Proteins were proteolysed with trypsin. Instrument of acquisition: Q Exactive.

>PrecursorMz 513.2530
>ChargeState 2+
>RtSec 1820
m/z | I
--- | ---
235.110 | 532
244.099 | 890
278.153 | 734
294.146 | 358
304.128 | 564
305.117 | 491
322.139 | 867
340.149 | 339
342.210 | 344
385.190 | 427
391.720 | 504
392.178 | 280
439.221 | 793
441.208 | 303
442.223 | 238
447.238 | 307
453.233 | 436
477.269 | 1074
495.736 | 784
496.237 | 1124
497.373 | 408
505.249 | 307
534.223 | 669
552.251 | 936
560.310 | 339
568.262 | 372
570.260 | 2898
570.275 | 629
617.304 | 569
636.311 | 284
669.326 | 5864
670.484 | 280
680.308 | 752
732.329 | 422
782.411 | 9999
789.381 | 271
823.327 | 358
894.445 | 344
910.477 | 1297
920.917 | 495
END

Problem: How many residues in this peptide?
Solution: It contains 8 residues.

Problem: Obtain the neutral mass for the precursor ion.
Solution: Take the m/z, subtract 1.00728, multiply what remains by 2, and you get 1024.491 Da.

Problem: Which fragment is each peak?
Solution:
278.153 y2
570.260 y4
669.326 y5
782.411 y6
910.477 y7
552.251 y4-H2O
340.149 b3-NH3
439.221 b4-NH3
568.262 b5-NH3
392.178 internal VEY

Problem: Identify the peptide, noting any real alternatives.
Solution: {"DQLVEYMK": "99%"}

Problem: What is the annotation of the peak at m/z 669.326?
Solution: The ion observed at m/z 669.326 is y5. It represents the last 5 residues (VEYMK), charge 1+.

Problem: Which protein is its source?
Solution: mitochondrial processing peptidase (CHLRE_12g523850v5, A8J5P7), residues 226 to 233.

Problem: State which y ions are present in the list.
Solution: y2, y4, y5, y6 and y7.